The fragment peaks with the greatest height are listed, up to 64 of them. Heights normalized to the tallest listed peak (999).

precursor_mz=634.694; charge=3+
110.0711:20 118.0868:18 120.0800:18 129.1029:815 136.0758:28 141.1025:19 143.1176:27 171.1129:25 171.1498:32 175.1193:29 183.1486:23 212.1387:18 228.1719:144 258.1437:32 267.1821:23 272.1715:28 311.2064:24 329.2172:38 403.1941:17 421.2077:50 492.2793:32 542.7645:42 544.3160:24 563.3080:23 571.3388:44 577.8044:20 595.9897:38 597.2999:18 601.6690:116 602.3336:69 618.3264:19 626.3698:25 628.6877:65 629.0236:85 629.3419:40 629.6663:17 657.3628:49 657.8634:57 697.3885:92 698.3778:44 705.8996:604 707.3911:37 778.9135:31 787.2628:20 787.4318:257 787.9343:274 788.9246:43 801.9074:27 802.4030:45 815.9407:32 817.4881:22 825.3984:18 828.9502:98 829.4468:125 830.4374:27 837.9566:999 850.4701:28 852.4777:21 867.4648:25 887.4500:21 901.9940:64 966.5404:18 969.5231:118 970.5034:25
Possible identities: {"VKTYPPERDVFGLKPR": "99%"}
Molecular formula: C88H140N24O23
Share of listed intensity explained: 64%
Cleavages seen: 8 of 15
Fragment matches:
110.0711 20 ?
118.0868 18 ?
120.0800 18 immonium F
129.1029 815 ?
136.0758 28 immonium Y
141.1025 19 ?
143.1176 27 int. GL-CO
171.1129 25 int. GL
171.1498 32 ?
175.1193 29 y1
183.1486 23 ?
212.1387 18 ?
228.1719 144 b2
258.1437 32 ?
267.1821 23 ?
272.1715 28 y2
311.2064 24 b3-H2O
329.2172 38 b3
403.1941 17 ?
421.2077 50 ?
492.2793 32 b4
542.7645 42 ?
544.3160 24 y9(2+)
563.3080 23 ?
571.3388 44 ?
577.8044 20 ?
595.9897 38 ?
597.2999 18 int. PERDV
601.6690 116 y15(3+)
602.3336 69 ?
618.3264 19 ?
626.3698 25 ?
628.6877 65 p-H2O(3+)
629.0236 85 p-NH3(3+)
629.3419 40 ?
629.6663 17 ?
657.3628 49 y11(2+)
657.8634 57 y11(2+) iso1
697.3885 92 y12-NH3(2+)
698.3778 44 ?
705.8996 604 y12(2+)
707.3911 37 ?
778.9135 31 y13-NH3(2+)
787.2628 20 ?
787.4318 257 y13(2+)
787.9343 274 y13(2+) iso1
788.9246 43 ?
801.9074 27 ?
802.4030 45 ?
815.9407 32 b14(2+)
817.4881 22 ?
825.3984 18 ?
828.9502 98 y14-H2O(2+)
829.4468 125 y14-NH3(2+)
830.4374 27 ?
837.9566 999 y14(2+)
850.4701 28 ?
852.4777 21 ?
867.4648 25 ?
887.4500 21 ?
901.9940 64 y15(2+)
966.5404 18 ?
969.5231 118 ?
970.5034 25 ?

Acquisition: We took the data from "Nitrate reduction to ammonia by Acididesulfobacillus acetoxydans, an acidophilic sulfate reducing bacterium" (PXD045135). Species of origin: Acididesulfobacillus acetoxydans. Sample details: strain: DSM 29876; material: cells; medium: anoxic basal medium with glycerol and yeast extract; time: mid-exponential phase; treatment: sulfate as electron acceptor (20 mM sulfate). Proteolysis: trypsin. Acquired on Orbitrap Exploris 480 with HCD.